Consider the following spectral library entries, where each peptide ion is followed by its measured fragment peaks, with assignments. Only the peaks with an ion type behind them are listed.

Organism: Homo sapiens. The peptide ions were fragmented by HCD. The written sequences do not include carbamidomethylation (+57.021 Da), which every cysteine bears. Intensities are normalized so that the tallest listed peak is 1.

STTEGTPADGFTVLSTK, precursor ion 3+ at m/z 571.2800
185.092/0.037 internal TT-H2O, 189.087/0.120 b2, 201.123/0.115 internal TV, 203.103/0.041 internal TT, 205.098/0.024 internal GF
213.087/0.032 internal TE-H2O, 213.160/0.026 internal VL, 221.128/0.028 internal FT-CO, 231.097/0.128 internal TE, 248.160/0.129 y2
249.123/0.028 internal FT, 270.106/0.041 internal TEG-H2O, 272.123/0.146 b3-H2O, 284.124/0.329 internal PAD, 288.117/0.047 internal TEG
314.206/0.025 internal TVL, 315.693/0.028 y6-H2O²⁺, 335.193/0.349 y3, 341.146/0.121 internal PADG, 389.168/0.098 internal TTEG
398.235/0.027 y7²⁺, 417.740/0.046 y8-H2O²⁺, 448.277/0.553 y4, 458.189/0.031 b5-H2O, 476.198/0.030 b5
547.343/0.467 y5, 568.302/0.292 y11²⁺, 577.246/0.108 b6, 648.392/1.000 y6, 727.326/0.035 b8-H2O
745.331/0.033 b8, 795.461/0.196 y7, 834.471/0.050 y8-H2O, 852.487/0.304 y8, 899.375/0.085 b10-H2O
917.386/0.044 b10, 949.502/0.128 y9-H2O, 967.509/0.471 y9, 1020.536/0.088 y10-H2O, 1038.543/0.121 y10
1117.586/0.090 y11-H2O, 1135.598/0.160 y11
Assignment confidence: 0.90

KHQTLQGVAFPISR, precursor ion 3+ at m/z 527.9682
110.072/0.021 immonium H, 120.081/0.228 immonium F, 129.102/0.090 internal GV-CO, 157.097/0.030 internal GV, 175.119/0.059 y1
183.149/0.045 internal PI-CO, 187.145/0.023 internal TL-CO, 191.118/0.052 internal AF-CO, 197.129/0.016 internal TL-H2O, 211.145/0.019 internal PI
215.139/0.028 internal TL, 219.113/0.017 internal AF, 228.135/0.019 y4-NH3²⁺, 236.648/0.268 y4²⁺, 242.150/0.023 internal LQ
245.127/0.036 y2-NH3, 262.151/0.048 y2, 266.126/0.024 internal HQ, 266.161/0.030 b2, 285.155/0.015 internal QGV
295.675/0.016 b5-H2O²⁺, 304.681/0.015 b5²⁺, 310.182/0.078 y5²⁺, 360.195/0.028 b6-NH3²⁺, 368.708/0.034 b6²⁺
375.239/0.074 y3, 377.193/0.027 b3-NH3, 388.214/0.027 b7-H2O²⁺, 388.705/0.044 b7-NH3²⁺, 394.220/0.025 b3
397.220/0.102 b7²⁺, 437.748/0.026 b8-H2O²⁺, 438.242/0.041 b8-NH3²⁺, 446.754/0.139 b8²⁺, 454.279/0.027 y4-H2O
455.262/0.073 y4-NH3, 472.288/1.000 y4, 473.761/0.024 b9-NH3²⁺, 478.771/0.042 y9-H2O²⁺, 482.272/0.121 b9²⁺
495.267/0.022 b4, 555.806/0.021 b10²⁺, 590.345/0.027 b5-H2O, 591.325/0.017 b5-NH3, 602.333/0.018 y5-NH3
608.354/0.054 b5, 619.357/0.438 y5, 690.393/0.812 y6, 718.399/0.017 b6-H2O, 719.380/0.017 b6-NH3
736.411/0.053 b6, 775.427/0.027 b7-H2O, 776.409/0.049 b7-NH3, 789.461/0.064 y7, 793.435/0.189 b7
846.483/0.280 y8, 875.476/0.027 b8-NH3, 892.499/0.076 b8, 946.516/0.035 b9-NH3, 963.537/0.165 b9
974.543/0.041 y9, 1110.604/0.033 b10
Assignment confidence: 0.99